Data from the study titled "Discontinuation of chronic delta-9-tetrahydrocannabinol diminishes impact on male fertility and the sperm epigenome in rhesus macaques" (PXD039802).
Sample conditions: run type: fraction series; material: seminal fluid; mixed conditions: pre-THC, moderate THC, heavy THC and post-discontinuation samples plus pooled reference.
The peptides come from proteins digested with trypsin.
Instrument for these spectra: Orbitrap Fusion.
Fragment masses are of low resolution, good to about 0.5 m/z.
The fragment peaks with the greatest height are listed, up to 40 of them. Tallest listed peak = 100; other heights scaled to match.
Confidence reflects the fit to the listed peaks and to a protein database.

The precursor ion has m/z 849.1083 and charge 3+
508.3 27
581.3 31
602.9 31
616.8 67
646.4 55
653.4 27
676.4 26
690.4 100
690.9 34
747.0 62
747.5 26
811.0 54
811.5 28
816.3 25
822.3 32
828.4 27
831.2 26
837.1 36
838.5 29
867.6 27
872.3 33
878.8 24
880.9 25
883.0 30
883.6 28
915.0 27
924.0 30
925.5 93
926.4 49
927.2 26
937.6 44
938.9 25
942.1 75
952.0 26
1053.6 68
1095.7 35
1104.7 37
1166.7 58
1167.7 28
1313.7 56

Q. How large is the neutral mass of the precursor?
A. It comes to 2544.303 Da, via (m/z − 1.00728) × 3.

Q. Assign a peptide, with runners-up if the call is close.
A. (tmtpro)-LIDQYGTHFLQSGSLGGEYR [99%]

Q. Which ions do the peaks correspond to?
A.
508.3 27 unassigned
581.3 31 y5+
602.9 31 unassigned
616.8 67 b8++
646.4 55 b3+
653.4 27 unassigned
676.4 26 y6-H2O+
690.4 100 b9++
690.9 34 unassigned
747.0 62 b10++
747.5 26 unassigned
811.0 54 b11++
811.5 28 unassigned
816.3 25 unassigned
822.3 32 unassigned
828.4 27 unassigned
831.2 26 unassigned
837.1 36 unassigned
838.5 29 y8+
867.6 27 unassigned
872.3 33 unassigned
878.8 24 unassigned
880.9 25 unassigned
883.0 30 b13++
883.6 28 unassigned
915.0 27 unassigned
924.0 30 unassigned
925.5 93 y9+
926.4 49 y9+ isotope
927.2 26 unassigned
937.6 44 b5+
938.9 25 unassigned
942.1 75 unassigned
952.0 26 unassigned
1053.6 68 y10+
1095.7 35 b7+
1104.7 37 b18++
1166.7 58 y11+
1167.7 28 y11+ isotope
1313.7 56 y12+

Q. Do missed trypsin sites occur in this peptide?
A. Missed sites: 0.